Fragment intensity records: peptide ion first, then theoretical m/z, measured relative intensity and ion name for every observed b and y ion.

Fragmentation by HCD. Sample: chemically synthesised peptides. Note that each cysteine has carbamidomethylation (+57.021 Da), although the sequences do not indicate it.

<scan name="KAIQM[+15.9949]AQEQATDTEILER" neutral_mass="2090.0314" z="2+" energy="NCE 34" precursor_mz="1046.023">
<x>175.119 200.139 304.162 313.223 417.246 441.282 530.330 659.354 659.372 760.420 787.413 875.447 916.456 976.495 1044.514 1047.532 1175.590 1304.633 1432.674 1432.691 1503.729</x>
<relInt>77 20 24 36 46 10 40 16 16 100 9 30 9 56 8 64 56 51 25 25 26</relInt>
<ion>"y1" "b2" "y2" "b3" "y3" "b4" "y4" "b6" "y5" "y6" "b7" "y7" "b8" "y8" "b9" "y9" "y10" "y11" "b13" "y12" "y13"</ion>
</scan>

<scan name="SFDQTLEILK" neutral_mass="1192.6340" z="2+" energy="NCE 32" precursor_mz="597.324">
<x>147.113 235.108 260.197 350.135 373.281 502.324 615.408 716.455 844.514 959.541</x>
<relInt>19 38 23 21 20 17 19 44 25 100</relInt>
<ion>"y1" "b2" "y2" "b3" "y3" "y4" "y5" "y6" "y7" "y8"</ion>
</scan>

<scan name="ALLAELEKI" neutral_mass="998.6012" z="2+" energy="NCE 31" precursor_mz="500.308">
<x>132.102 185.128 260.197 298.213 389.239 502.324 631.366 702.403 815.487</x>
<relInt>15 100 52 27 23 22 30 80 96</relInt>
<ion>"y1" "b2" "y2" "b3" "y3" "y4" "y5" "y6" "y7"</ion>
</scan>

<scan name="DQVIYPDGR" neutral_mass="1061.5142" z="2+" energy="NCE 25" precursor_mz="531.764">
<x>175.119 232.140 244.093 304.145 343.161 347.167 360.687 410.222 444.220 456.245 474.251 607.283 619.309 720.367 819.436</x>
<relInt>1 15 100 2 61 3 1 1 36 15 1 74 3 84 51</relInt>
<ion>"y1" "y2" "b2" "y5(2+)" "b3" "y3" "y6(2+)" "y7(2+)" "y4" "b4" "y8(2+)" "y5" "b5" "y6" "y7"</ion>
</scan>

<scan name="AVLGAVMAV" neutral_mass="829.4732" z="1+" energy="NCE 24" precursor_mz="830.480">
<x>171.113 189.123 284.197 320.164 341.218 412.255 419.232 490.269 511.324 547.291 642.364 660.375 713.401</x>
<relInt>1 2 2 5 11 58 9 2 100 7 71 16 85</relInt>
<ion>"b2" "y2" "b3" "y3" "b4" "b5" "y4" "y5" "b6" "y6" "b7" "y7" "b8"</ion>
</scan>

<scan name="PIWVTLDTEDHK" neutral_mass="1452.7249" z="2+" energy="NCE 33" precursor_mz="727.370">
<x>147.113 211.144 284.172 397.223 399.199 496.292 528.241 529.262 597.340 622.301 629.289 744.316 825.451 857.400 958.448 1057.516 1170.568 1243.595 1356.679</x>
<relInt>8 81 52 77 11 23 6 1 7 8 30 27 3 28 100 58 1 75 7</relInt>
<ion>"y1" "b2" "y2" "b3" "y3" "b4" "y4" "y9(2+)" "b5" "y10(2+)" "y5" "y6" "b7" "y7" "y8" "y9" "b10" "y10" "y11"</ion>
</scan>

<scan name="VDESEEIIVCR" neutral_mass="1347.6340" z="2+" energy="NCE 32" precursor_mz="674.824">
<x>175.119 215.103 335.150 344.145 431.177 434.218 547.302 560.220 660.386 689.262 789.429 802.346 918.471 1005.503 1134.546 1249.573</x>
<relInt>17 64 34 17 6 64 100 4 71 7 81 4 53 80 40 36</relInt>
<ion>"y1" "b2" "y2" "b3" "b4" "y3" "y4" "b5" "y5" "b6" "y6" "b7" "y7" "y8" "y9" "y10"</ion>
</scan>

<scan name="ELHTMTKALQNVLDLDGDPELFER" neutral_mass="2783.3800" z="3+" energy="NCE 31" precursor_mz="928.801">
<x>175.119 304.162 380.193 395.708 451.230 481.241 513.276 564.314 577.305 612.281 634.327 683.861 713.329 740.403 790.409 797.917 841.424 905.436 912.461 962.458 997.996 1025.545 1077.485 1153.603 1190.569 1305.596 1418.680</x>
<relInt>13 3 22 4 8 7 3 10 4 6 8 14 6 4 100 10 3 4 8 34 4 6 30 5 19 30 28</relInt>
<ion>"y1" "y2" "b3" "y6(2+)" "y3" "b4" "b9(2+)" "y4" "b10(2+)" "b5" "b11(2+)" "b12(2+)" "b6" "b13(2+)" "y6" "b14(2+)" "b7" "y7" "b8" "y8" "b18(2+)" "b9" "y9" "b10" "y10" "y11" "y12"</ion>
</scan>